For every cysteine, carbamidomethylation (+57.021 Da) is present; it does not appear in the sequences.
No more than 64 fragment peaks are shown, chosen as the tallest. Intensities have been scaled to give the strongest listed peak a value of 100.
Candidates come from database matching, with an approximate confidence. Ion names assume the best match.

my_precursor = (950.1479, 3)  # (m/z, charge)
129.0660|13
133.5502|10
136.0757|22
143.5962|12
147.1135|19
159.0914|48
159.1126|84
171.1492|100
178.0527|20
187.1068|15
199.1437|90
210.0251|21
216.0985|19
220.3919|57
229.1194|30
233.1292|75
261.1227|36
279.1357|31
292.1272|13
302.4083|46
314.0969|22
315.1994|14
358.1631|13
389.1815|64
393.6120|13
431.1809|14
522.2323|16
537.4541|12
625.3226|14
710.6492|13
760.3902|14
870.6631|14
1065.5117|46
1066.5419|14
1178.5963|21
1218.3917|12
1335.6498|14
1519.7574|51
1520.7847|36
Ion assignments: a2 at 171.1492 | b2 at 199.1437 | y13 at 1519.7574 | y9 at 1065.5117 | Imm-Y at 136.0757 | y10 at 1178.5963 | y1 at 147.1135 | y3 at 315.1994 | b6-H2O at 625.3226 | y13(2+) at 760.3902
Top candidate: VVIDESVIDGSSQPLMIYENSEKPAK (about even)

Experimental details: Peptides were generated by digestion with trypsin. Spectrometer: Orbitrap Fusion. Fragment peaks have been charge-reduced to 1+ wherever their charge could be determined.